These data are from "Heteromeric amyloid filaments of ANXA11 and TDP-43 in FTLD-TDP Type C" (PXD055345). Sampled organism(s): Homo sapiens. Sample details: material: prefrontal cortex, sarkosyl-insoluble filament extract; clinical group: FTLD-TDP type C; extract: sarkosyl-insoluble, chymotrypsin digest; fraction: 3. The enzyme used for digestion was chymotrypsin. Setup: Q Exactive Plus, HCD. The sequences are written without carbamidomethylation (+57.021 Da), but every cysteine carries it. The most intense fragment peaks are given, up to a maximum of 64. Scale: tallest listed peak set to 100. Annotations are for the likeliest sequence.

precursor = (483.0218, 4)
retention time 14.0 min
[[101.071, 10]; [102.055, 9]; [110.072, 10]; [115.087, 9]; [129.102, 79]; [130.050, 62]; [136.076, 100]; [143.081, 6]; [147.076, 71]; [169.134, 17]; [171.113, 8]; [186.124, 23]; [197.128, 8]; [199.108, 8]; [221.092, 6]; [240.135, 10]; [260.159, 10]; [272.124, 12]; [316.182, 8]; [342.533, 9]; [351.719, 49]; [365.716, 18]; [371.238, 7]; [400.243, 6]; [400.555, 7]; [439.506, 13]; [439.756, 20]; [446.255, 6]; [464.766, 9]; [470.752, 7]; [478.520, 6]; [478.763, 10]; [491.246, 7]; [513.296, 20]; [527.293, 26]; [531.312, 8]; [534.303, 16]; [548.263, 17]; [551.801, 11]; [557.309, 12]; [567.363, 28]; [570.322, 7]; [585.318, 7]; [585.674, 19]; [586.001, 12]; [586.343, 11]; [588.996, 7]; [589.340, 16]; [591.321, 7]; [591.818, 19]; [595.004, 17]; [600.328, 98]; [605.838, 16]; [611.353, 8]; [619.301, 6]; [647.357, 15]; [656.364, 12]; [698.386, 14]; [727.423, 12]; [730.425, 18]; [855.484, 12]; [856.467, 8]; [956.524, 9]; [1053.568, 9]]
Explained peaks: 147.076 is y1; 260.159 is y2; 551.801 is y11++; 600.328 is y12++; 400.555 is y12+++; 698.386 is y14++; 589.340 is y18+++; 221.092 is b2; 534.303 is b5; 316.182 is b6++; 730.425 is b7; 365.716 is b7++; 464.766 is b9++; 557.309 is b11++; 595.004 is b18+++; 130.050 is y1-NH3; 855.484 is y9-H2O; 856.467 is y9-NH3; 591.321 is y12-H2O++; 591.818 is b12-H2O++; 478.520 is precursor-H2O++++; 478.763 is precursor-NH3++++; 169.134 is int. PV-CO; 171.113 is int. PT-CO; 186.124 is int. GK; 197.128 is int. PV; 199.108 is int. PT; 371.238 is int. GKGK; 101.071 is Q immonium; 136.076 is Y immonium
Assignment: YGKGKPVPTQGSRKGGALQ
Chance of being right: 99%
Competing matches: none close
Modifications: none
Formula: C84H141N27O25
Theoretical neutral mass: 1928.0592 Da
Error: -0.6 ppm
Share of listed intensity explained: 56%
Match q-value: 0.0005
Protein: 2',3'-cyclic-nucleotide 3'-phosphodiesterase (CNP, P09543)
Location: 398-416
Order taken from the database: K3-K5, Q10-G11, S12-A17